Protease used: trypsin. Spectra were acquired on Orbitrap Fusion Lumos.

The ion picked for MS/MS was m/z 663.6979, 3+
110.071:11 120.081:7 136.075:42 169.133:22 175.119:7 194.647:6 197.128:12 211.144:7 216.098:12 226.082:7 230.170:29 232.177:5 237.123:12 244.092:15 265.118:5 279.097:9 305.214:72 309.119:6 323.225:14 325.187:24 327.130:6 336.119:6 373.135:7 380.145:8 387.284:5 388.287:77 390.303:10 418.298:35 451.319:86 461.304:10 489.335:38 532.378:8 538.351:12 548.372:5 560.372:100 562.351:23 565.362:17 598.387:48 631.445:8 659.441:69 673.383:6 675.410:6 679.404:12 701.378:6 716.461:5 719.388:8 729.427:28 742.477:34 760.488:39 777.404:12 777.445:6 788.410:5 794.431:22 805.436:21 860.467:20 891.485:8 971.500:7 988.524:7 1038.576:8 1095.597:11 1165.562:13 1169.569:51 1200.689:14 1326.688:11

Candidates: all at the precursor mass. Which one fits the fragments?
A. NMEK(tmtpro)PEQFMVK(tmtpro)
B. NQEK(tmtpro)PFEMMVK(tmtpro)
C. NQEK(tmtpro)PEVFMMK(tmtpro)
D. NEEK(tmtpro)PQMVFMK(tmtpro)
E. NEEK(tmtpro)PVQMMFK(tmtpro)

E, peptide NEEK(tmtpro)PVQMMFK(tmtpro). Matched b and y fragment ions: 1 for A, 1 for B, 2 for C, 5 for D and 8 for E.

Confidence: 99%
Identified fragments:
120.081	Imm-F
216.098	a2
226.082	b2-H2O
244.092	b2
305.214	tag ion
325.187	int(PVQ)
373.135	b3
451.319	y1
598.387	y2
729.427	y3
777.445	a4
788.410	b4-NH3
805.436	b4
860.467	y4
971.500	y5-NH3
988.524	y5